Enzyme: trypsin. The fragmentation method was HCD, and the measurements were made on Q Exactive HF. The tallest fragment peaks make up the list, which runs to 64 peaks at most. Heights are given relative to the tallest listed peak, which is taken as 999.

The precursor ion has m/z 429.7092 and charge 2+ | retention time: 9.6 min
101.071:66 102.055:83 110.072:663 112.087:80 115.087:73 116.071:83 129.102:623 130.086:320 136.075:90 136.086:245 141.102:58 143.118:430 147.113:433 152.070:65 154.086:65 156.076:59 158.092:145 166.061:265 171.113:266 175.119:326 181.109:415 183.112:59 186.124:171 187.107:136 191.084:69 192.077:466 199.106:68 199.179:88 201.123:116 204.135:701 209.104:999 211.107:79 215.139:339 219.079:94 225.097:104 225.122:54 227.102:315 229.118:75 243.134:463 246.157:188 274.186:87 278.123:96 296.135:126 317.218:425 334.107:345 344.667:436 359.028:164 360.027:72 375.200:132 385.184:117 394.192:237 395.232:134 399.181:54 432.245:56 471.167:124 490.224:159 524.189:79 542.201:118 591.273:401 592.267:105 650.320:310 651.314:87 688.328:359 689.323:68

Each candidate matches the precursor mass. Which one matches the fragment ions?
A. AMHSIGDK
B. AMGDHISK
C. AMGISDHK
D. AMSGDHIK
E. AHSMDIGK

E - AHSMDIGK.

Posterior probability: 0.99
Peak assignments:
110.072,imm H
129.102,y1-H2O
130.086,y1-NH3
147.113,y1
181.109,a2
186.124,y2-H2O
187.107,y2-NH3
204.135,y2
209.104,b2
278.123,b3-H2O
296.135,b3
317.218,y3
334.107,internal-SMD
385.184,y7-H2O(2+)
394.192,y7(2+)
432.245,y4
471.167,internal-HSMD
524.189,b5-H2O
542.201,b5
650.320,y6